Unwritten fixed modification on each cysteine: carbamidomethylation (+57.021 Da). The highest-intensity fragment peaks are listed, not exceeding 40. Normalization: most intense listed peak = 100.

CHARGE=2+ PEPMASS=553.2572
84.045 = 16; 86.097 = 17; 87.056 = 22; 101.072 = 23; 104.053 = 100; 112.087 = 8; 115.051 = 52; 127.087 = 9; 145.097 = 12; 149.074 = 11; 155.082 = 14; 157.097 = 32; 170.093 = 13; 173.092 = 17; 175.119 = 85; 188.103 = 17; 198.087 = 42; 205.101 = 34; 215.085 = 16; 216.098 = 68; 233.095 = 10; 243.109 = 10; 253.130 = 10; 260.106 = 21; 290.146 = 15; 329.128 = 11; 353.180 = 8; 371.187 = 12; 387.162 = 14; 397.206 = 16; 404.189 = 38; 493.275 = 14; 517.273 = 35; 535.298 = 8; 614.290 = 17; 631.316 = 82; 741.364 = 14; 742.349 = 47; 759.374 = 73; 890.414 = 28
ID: (carb)-ATMQNLNDR
Match probability: 99%
Modifications: carbamylation on the N-terminus
Precursor error: +1.5 ppm
Share of listed intensity explained: 85%
Bonds covered: 8 of 8
Matched peaks: Imm-Q-NH3 84.05, Imm-L/I 86.10, a1 87.06, Imm-Q 101.07, Imm-M 104.05, Imm-R-NH3 112.09, b1 115.05, y1 175.12, a2 188.10, b2-H2O 198.09, int. TM-CO 205.10, int. TM-H2O 215.09, b2 216.10, int. TM 233.10, int. QN 243.11, int. MQ 260.11, y2 290.15, b3-H2O 329.13, y6-H2O^2 371.19, y3-NH3 387.16, y3 404.19, y4 517.27, y5-NH3 614.29, y5 631.32, y6-H2O 741.36, y6-NH3 742.35, y6 759.37, y7 890.41

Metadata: organism=Homo sapiens. The proteins had been digested by trypsin. Method used for fragmentation: HCD.